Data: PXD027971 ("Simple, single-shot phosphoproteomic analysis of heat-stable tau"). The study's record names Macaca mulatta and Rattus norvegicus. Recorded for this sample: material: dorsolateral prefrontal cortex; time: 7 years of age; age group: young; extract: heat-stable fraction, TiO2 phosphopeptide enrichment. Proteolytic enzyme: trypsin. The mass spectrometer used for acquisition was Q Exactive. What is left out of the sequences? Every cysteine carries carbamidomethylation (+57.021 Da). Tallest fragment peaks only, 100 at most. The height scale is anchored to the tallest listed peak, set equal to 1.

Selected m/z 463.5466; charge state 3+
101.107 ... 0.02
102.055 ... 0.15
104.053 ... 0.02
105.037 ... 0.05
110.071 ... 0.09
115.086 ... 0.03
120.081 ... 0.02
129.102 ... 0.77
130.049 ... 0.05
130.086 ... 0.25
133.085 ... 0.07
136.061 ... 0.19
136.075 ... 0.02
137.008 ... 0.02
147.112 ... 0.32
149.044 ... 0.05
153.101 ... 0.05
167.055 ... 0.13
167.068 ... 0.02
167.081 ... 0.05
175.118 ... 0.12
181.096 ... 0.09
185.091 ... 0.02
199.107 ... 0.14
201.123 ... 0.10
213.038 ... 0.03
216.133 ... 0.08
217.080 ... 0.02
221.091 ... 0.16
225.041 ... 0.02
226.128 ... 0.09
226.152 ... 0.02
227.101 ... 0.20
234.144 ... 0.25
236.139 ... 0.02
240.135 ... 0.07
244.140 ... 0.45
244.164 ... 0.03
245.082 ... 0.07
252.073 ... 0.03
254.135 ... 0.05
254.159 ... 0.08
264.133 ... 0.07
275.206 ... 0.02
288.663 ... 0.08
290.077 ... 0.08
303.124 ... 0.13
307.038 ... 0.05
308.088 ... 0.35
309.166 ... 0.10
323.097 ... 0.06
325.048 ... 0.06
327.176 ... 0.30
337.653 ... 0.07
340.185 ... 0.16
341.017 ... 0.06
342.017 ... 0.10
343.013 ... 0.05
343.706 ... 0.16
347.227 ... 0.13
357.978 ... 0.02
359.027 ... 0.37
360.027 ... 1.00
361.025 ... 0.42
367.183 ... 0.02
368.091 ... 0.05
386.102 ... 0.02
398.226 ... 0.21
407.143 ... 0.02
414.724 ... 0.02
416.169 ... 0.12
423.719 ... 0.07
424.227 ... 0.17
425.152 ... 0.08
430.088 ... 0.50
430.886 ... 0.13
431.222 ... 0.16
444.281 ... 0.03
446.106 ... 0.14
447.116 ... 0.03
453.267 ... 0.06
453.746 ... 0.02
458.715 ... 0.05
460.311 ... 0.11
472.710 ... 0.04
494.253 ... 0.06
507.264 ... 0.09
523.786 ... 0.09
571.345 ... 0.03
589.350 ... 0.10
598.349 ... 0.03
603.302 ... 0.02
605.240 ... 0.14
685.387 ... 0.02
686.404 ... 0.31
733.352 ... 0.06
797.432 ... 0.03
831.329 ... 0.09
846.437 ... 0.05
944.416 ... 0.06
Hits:
1) RST(ph)PT(ph)PELISK [0.85]
2) RS(ph)TPT(ph)PELISK [0.10]
The fragments leave the site open.
Mods: phosphorylation on T3 and phosphorylation on T5; Error: +2.2 ppm; Backbone bonds with an ion: 8 of 10
Marked peaks (top candidate): imm. K (101.107); imm. E (102.055); y1-18 (129.102); y1-17 (130.086); y1 (147.112); y2-18 (216.133); b2-18 (226.128); y2 (234.144); b2 (244.140); b5-98^2 (303.124); b3-98 (327.176); internal PEL (340.185); y6^2 (343.706); y3 (347.227); b3-18 (407.143); b7-98^2 (416.169); b4-98 (424.227); b3 (425.152); p-98^3 (430.886); p-98^3 isotope (431.222); internal PELI (453.267); y4 (460.311); b8-98^2 (472.710); y5-18 (571.345); y5 (589.350); b5-98 (605.240); y6 (686.404); b7-98 (831.329); b8-98 (944.416)